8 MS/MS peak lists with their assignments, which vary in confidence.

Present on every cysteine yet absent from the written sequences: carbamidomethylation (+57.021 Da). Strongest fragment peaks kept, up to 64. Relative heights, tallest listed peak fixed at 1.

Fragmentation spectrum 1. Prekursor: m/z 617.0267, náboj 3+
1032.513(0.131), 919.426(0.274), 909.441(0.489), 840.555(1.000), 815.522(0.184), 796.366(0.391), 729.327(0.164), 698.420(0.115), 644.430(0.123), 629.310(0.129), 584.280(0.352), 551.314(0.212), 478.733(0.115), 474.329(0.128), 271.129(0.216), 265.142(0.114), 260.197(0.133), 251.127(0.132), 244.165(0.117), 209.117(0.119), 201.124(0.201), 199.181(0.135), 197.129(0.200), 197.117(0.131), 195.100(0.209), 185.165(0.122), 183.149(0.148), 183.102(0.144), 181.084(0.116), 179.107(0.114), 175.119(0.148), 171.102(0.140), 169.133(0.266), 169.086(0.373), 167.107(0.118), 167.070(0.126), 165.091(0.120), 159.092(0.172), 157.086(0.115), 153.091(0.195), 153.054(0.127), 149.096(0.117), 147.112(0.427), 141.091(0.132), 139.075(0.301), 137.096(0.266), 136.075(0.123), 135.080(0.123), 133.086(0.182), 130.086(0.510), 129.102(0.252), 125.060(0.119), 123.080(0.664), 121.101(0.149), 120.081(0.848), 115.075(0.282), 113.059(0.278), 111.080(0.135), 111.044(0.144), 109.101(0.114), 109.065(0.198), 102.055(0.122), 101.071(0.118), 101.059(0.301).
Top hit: unknown

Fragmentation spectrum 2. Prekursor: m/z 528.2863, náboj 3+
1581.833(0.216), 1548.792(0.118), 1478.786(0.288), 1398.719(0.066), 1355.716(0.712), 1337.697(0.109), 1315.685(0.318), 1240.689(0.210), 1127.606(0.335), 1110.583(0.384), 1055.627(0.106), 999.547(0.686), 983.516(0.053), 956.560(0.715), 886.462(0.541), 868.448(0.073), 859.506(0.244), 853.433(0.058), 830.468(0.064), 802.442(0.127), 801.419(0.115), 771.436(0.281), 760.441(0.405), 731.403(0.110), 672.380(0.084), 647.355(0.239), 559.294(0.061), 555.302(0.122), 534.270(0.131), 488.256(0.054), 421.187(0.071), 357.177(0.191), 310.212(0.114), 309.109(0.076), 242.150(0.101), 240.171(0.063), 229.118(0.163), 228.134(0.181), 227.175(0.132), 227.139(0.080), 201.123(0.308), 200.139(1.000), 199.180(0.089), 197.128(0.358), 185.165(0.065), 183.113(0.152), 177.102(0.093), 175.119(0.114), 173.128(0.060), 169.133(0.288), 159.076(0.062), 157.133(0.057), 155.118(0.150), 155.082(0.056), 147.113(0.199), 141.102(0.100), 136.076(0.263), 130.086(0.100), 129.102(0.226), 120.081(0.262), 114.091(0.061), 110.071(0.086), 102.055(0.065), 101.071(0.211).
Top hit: NIDLQLDLERPEK (prob. 99%)
Assignments: 101.07 is Imm-Q | 102.06 is Imm-E | 129.10 is y1-18 | 130.09 is y1-17 | 147.11 is y1 | 200.14 is a2 | 228.13 is b2 | 357.18 is int(DLQ) | 555.30 is y9-18^2 | 771.44 is y6 | 868.45 is y7-18 | 886.46 is y7 | 999.55 is y8 | 1110.58 is y9-17 | 1127.61 is y9 | 1240.69 is y10 | 1337.70 is y11-18 | 1355.72 is y11

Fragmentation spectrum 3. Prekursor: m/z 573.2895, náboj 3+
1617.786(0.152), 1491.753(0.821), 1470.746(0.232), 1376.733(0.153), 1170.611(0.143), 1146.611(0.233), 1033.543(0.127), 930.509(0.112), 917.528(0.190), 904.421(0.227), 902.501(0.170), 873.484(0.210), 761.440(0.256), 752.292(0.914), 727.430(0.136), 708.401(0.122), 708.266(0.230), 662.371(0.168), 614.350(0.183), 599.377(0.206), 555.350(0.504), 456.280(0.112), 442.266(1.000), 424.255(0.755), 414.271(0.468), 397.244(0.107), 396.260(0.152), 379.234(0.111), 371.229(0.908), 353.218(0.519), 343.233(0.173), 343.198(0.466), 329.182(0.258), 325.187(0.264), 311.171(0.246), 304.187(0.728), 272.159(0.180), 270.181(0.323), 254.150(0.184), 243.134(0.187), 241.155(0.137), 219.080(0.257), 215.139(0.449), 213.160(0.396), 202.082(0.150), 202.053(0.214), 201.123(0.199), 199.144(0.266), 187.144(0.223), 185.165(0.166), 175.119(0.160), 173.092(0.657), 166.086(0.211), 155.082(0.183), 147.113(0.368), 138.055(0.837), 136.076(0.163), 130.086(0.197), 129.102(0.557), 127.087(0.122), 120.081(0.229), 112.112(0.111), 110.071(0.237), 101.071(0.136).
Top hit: unassigned

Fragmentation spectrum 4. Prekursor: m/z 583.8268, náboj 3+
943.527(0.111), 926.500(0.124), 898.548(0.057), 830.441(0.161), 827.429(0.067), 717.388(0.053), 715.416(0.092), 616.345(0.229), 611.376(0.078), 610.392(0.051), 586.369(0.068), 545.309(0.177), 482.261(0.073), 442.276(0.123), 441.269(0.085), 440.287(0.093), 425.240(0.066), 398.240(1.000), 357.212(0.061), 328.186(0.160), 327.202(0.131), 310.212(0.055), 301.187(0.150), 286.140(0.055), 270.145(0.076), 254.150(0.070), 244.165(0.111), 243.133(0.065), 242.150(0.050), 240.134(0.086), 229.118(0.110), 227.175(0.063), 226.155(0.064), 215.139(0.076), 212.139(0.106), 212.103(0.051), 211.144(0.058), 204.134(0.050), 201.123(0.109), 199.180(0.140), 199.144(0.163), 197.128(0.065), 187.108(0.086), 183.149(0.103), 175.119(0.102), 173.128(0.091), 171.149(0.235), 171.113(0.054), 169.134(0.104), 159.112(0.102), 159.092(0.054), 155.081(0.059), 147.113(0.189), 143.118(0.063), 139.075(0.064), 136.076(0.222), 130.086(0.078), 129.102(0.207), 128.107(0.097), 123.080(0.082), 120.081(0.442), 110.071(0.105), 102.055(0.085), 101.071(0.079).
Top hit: no reliable match

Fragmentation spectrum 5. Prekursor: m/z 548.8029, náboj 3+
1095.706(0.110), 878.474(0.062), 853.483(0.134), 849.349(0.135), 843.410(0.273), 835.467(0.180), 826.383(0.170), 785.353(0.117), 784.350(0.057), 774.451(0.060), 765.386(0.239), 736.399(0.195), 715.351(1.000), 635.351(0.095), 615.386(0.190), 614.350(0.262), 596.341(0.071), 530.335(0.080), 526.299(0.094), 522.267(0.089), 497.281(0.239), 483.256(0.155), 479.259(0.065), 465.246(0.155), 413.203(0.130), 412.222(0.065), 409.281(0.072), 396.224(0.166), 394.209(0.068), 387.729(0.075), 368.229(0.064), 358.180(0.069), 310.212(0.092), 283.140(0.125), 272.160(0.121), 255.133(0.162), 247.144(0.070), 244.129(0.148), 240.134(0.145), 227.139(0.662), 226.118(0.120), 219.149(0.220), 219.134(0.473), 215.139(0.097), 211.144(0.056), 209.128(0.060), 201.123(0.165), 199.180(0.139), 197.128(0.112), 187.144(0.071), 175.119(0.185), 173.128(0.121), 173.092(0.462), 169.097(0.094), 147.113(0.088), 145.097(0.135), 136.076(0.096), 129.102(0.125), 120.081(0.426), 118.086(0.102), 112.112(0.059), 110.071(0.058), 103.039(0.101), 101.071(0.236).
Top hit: not identified

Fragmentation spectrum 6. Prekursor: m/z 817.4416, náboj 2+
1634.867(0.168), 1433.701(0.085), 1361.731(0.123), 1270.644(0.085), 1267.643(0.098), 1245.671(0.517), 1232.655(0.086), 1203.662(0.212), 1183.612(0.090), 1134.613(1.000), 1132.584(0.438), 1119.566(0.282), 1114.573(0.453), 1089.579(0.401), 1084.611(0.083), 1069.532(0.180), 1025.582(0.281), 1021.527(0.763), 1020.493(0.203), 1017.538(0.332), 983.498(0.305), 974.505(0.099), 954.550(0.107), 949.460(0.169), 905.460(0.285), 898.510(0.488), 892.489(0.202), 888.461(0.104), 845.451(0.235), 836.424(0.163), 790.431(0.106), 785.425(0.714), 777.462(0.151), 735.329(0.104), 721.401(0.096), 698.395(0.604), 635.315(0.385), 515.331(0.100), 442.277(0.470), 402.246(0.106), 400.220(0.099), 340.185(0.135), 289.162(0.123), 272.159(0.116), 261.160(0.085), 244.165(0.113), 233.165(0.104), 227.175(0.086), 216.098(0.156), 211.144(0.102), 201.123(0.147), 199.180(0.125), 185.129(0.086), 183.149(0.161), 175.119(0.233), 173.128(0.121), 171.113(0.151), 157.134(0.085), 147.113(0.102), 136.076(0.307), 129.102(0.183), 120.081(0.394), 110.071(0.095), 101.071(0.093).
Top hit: no reliable match

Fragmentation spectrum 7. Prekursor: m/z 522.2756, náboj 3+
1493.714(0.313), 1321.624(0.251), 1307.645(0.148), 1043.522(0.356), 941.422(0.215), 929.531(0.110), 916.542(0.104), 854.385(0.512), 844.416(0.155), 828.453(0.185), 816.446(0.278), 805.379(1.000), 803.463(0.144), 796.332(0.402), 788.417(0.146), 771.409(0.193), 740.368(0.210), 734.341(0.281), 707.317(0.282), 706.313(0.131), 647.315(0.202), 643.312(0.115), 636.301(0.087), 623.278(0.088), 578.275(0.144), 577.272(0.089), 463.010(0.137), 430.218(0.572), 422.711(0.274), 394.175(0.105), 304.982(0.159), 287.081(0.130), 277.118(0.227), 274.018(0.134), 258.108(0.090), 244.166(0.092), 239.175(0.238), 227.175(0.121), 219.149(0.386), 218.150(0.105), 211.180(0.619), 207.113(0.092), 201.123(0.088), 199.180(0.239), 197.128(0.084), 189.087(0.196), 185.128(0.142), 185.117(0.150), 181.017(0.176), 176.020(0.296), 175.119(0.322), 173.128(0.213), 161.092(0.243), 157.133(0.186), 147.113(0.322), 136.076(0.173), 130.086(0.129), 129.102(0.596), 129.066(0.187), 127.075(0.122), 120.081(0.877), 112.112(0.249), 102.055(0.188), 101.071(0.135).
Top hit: none found

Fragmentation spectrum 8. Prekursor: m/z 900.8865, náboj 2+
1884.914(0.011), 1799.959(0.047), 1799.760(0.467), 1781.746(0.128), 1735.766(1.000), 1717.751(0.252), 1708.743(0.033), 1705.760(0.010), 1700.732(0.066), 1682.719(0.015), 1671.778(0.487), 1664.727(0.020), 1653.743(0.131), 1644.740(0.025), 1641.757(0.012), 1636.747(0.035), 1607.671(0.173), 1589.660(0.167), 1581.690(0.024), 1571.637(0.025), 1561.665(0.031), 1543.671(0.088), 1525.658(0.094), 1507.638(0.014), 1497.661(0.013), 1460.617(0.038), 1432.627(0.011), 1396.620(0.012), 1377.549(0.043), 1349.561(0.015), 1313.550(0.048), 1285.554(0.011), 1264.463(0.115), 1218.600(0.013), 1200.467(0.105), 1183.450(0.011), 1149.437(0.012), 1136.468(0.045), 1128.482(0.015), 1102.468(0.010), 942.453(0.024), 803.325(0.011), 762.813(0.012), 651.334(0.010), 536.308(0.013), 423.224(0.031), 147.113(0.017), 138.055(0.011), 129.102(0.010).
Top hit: no confident match

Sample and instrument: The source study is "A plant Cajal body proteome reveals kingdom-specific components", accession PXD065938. Sample from Nicotiana benthamiana. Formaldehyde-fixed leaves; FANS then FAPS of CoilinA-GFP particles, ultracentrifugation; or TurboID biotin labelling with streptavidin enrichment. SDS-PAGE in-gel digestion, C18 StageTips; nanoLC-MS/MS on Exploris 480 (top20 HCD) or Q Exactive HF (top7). The protease used was trypsin. Peaks come from MaxQuant's processed lists, in which most multiply charged fragments are given as 1+.